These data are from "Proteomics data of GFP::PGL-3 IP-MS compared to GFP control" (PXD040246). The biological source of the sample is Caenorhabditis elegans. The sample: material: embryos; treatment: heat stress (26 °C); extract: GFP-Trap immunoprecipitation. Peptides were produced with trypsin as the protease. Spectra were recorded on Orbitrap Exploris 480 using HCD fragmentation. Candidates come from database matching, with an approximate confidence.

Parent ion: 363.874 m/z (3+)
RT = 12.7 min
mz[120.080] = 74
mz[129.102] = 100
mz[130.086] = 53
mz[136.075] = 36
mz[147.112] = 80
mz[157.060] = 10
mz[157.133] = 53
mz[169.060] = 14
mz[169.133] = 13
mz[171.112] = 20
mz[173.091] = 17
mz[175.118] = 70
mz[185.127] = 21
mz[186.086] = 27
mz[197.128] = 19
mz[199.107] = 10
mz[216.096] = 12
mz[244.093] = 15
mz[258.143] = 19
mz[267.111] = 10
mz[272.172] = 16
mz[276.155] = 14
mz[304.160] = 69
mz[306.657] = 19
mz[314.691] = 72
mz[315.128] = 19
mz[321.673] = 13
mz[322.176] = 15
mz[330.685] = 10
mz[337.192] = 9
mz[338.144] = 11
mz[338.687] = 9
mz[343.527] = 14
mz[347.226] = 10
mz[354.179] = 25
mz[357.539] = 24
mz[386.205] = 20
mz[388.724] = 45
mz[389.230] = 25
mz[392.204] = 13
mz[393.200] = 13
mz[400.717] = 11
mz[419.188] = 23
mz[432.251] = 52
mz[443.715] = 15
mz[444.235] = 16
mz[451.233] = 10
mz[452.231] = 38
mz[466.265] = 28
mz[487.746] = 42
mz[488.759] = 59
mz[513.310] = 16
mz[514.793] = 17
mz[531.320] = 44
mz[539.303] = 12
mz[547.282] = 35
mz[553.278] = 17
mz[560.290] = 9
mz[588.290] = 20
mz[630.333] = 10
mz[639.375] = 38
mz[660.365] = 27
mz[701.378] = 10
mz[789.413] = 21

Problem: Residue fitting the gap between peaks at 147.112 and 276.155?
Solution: Delta = 129.043; match: glutamate (E) (residue mass 129.043).

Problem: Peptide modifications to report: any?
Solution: No, none.

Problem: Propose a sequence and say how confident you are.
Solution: {"IAEHHLLEK": "very strong, 99%"}

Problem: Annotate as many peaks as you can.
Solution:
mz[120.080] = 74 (?)
mz[129.102] = 100 (y1-H2O)
mz[130.086] = 53 (y1-NH3)
mz[136.075] = 36 (?)
mz[147.112] = 80 (y1)
mz[157.060] = 10 (?)
mz[157.133] = 53 (a2)
mz[169.060] = 14 (?)
mz[169.133] = 13 (?)
mz[171.112] = 20 (?)
mz[173.091] = 17 (?)
mz[175.118] = 70 (?)
mz[185.127] = 21 (b2)
mz[186.086] = 27 (?)
mz[197.128] = 19 (?)
mz[199.107] = 10 (?)
mz[216.096] = 12 (?)
mz[244.093] = 15 (?)
mz[258.143] = 19 (y2-H2O)
mz[267.111] = 10 (?)
mz[272.172] = 16 (?)
mz[276.155] = 14 (y2)
mz[304.160] = 69 (?)
mz[306.657] = 19 (?)
mz[314.691] = 72 (?)
mz[315.128] = 19 (?)
mz[321.673] = 13 (?)
mz[322.176] = 15 (?)
mz[330.685] = 10 (?)
mz[337.192] = 9 (?)
mz[338.144] = 11 (internal AEH)
mz[338.687] = 9 (?)
mz[343.527] = 14 (?)
mz[347.226] = 10 (?)
mz[354.179] = 25 (?)
mz[357.539] = 24 (?)
mz[386.205] = 20 (?)
mz[388.724] = 45 (y6^2+)
mz[389.230] = 25 (?)
mz[392.204] = 13 (?)
mz[393.200] = 13 (?)
mz[400.717] = 11 (?)
mz[419.188] = 23 (?)
mz[432.251] = 52 (?)
mz[443.715] = 15 (?)
mz[444.235] = 16 (y7-H2O^2+)
mz[451.233] = 10 (b4)
mz[452.231] = 38 (?)
mz[466.265] = 28 (?)
mz[487.746] = 42 (?)
mz[488.759] = 59 (y8^2+)
mz[513.310] = 16 (?)
mz[514.793] = 17 (?)
mz[531.320] = 44 (?)
mz[539.303] = 12 (?)
mz[547.282] = 35 (?)
mz[553.278] = 17 (?)
mz[560.290] = 9 (a5)
mz[588.290] = 20 (b5)
mz[630.333] = 10 (?)
mz[639.375] = 38 (y5)
mz[660.365] = 27 (?)
mz[701.378] = 10 (b6)
mz[789.413] = 21 (?)

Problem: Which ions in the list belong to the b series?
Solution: b2, b4, b5 and b6.

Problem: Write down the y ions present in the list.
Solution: y1, y2, y5, y6 and y8.

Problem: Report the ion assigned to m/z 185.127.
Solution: You are looking at b2 at m/z 185.127, which corresponds to the first 2 residues (IA), charge 1+.

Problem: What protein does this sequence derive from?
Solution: RING-type domain-containing protein (C09E7.8, H2KYM7), residues 710 to 718.